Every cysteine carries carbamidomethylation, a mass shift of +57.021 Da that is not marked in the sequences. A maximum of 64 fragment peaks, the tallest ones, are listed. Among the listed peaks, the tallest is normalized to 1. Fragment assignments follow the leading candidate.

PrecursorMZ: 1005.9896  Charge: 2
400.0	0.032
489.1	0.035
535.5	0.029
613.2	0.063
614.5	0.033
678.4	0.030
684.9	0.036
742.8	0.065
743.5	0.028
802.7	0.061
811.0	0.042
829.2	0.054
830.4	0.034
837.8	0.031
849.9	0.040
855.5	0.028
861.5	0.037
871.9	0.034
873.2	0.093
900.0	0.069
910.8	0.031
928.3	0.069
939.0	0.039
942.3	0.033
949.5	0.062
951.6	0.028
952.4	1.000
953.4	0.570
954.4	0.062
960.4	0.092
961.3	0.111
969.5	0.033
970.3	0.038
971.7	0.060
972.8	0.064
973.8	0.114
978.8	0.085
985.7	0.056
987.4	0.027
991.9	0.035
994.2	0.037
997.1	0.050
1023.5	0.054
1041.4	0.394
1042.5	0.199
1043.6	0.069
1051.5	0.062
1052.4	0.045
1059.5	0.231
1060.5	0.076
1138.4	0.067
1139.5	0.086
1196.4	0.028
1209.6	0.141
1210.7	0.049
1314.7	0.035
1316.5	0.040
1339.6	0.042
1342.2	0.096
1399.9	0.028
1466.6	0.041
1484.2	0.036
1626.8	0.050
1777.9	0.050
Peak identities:
952.4  y8
953.4  y8 isotope
1041.4  b10-H2O
1059.5  b10
1042.5  b10-H2O isotope
1209.6  y11
873.2  b8
960.4  b9
1139.5  b11-NH3
1060.5  b10 isotope
900.0  y16++
613.2  y5
1051.5  y9
949.5  y17++
997.1  p-H2O++
1777.9  b16
1626.8  y14
1210.7  y11 isotope
1052.4  y9 isotope
1466.6  y13
942.3  b9-H2O
Proposed peptide: IVTACQEASVPIESYESK
Assignment confidence: secure
Modified residues: only the fixed ones
Formula: C86H139N21O32S
Monoisotopic mass: 2009.9616 Da
Precursor mass error: +1.5 ppm
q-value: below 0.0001
Protein: 50S ribosomal protein L7 (B2M23_05735, A0AAC9QSU3)
Organism: Eubacterium limosum
Measured neutral mass: 2009.965 Da
Stretches of unproven order: T3-A4, Q6-E7, P11-E13, S14-E16, S17-K18

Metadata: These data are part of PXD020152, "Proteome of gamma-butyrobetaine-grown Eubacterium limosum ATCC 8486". Sample species: Eubacterium limosum. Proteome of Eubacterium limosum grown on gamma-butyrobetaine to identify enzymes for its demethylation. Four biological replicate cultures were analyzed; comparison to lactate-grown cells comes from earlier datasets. Conditions of this sample: strain: ATCC 8486; genome: CP019962.1; material: cells; treatment: gamma-butyrobetaine as growth substrate; dose: 50 mM; medium: defined anaerobic low salt medium. Cleaved with trypsin. Acquisition instrument: Orbitrap Fusion. Fragment masses are of low resolution, good to about 0.5 m/z.